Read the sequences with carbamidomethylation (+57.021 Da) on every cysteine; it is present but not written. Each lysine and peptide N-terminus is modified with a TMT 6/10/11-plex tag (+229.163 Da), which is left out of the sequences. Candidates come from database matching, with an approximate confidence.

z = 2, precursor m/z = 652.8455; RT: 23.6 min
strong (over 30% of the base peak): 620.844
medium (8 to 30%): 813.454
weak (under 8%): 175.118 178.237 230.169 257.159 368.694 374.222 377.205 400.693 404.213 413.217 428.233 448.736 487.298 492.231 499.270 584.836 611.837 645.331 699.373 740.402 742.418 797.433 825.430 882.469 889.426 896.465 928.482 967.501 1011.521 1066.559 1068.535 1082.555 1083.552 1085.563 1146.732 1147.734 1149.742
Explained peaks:
y1 175.118
y5 487.298
y8 742.418
y9 813.454
y10 928.482
b1 377.205
b2 492.231
b7 889.426
y2-NH3 257.159
b2-CH4SO 428.233
b3-CH4SO 499.270
b7-CH4SO 825.430
b8-CH4SO 896.465
b9-CH4SO 967.501
precursor-CH4SO++ 620.844
whole tag 230.169
Sequence: M[Oxidation]DAPASAAAVR
ID confidence: 90%
Modified residues: oxidation on M1 | Theoretical neutral mass: 1303.6757 Da | Precursor error: +0.6 ppm | Explained intensity: 76% | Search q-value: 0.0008

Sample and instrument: Organism(s): Felis catus. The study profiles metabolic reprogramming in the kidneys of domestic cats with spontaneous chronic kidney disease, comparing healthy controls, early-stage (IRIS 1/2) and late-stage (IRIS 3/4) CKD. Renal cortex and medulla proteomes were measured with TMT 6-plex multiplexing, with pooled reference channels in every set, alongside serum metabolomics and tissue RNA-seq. Experimental condition: material: kidney cortex. The protease here was trypsin. Source instrument: Orbitrap Fusion Lumos.